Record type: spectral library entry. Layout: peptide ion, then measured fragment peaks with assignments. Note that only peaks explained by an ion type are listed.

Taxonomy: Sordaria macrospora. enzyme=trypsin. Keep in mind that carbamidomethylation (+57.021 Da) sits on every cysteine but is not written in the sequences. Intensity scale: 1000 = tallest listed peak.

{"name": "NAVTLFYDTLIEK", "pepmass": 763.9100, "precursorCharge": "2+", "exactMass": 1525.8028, "msms": {"120.081": [181, "Imm-F"],"129.103": [98, "y1-H2O"],"130.086": [77, "y1-NH3"],"136.076": [98, "Imm-Y"],"147.113": [129, "y1"],"158.092": [724, "a2"],"186.087": [1000, "b2"],"187.144": [123, "int(TL-CO)"],"197.129": [101, "int(TL-H2O)"],"201.124": [151, "int(VT)"],"215.139": [281, "int(TL)"],"257.162": [55, "a3"],"258.145": [115, "y2-H2O"],"267.145": [113, "b3-H2O"],"268.128": [234, "b3-NH3"],"276.155": [125, "y2"],"285.156": [956, "b3"],"368.193": [207, "b4-H2O"],"386.202": [207, "b4"],"389.238": [191, "y3"],"426.165": [68, "int(FYD)"],"481.276": [94, "b5-H2O"],"502.322": [114, "y4"],"527.212": [52, "int(FYDT)"],"603.370": [248, "y5"],"718.392": [183, "y6"],"881.459": [218, "y7"],"1028.530": [291, "y8"],"1141.607": [106, "y9"],"1242.651": [215, "y10"]}}
ID confidence: almost certain, 99%

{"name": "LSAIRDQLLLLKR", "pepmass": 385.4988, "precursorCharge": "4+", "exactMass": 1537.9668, "msms": {"131.082": [151, "int(SA-CO)"],"159.076": [58, "int(SA)"],"173.128": [112, "a2"],"175.119": [253, "y1"],"199.181": [59, "int(LL-CO)"],"201.123": [44, "b2"],"208.652": [14, "y3 2+"],"227.175": [35, "int(LL)"],"242.187": [12, "int(LK)"],"265.195": [46, "y4 2+"],"286.187": [40, "y2-NH3"],"303.213": [150, "y2"],"321.736": [33, "y5 2+"],"392.719": [21, "b7 2+"],"399.270": [27, "y3-NH3"],"400.193": [13, "int(RDQ)"],"416.297": [524, "y3"],"428.260": [20, "int(SAIR)"],"446.956": [11, "y11 3+"],"456.254": [23, "int(AIRD)"],"475.968": [65, "y12 3+"],"512.356": [57, "y4-NH3"],"513.281": [46, "int(IRDQ)"],"529.380": [1000, "y4"],"577.870": [28, "y9 2+"],"625.899": [16, "y10-NH3 2+"],"642.464": [521, "y5"],"669.927": [46, "y11 2+"],"755.548": [59, "y6"],"756.433": [252, "a7"],"767.400": [15, "b7-NH3"],"784.429": [546, "b7"],"869.514": [62, "a8"],"897.515": [189, "b8"],"998.637": [14, "y8"],"1010.598": [31, "b9"],"1267.822": [290, "y10"]}}
ID confidence: almost certain, 99%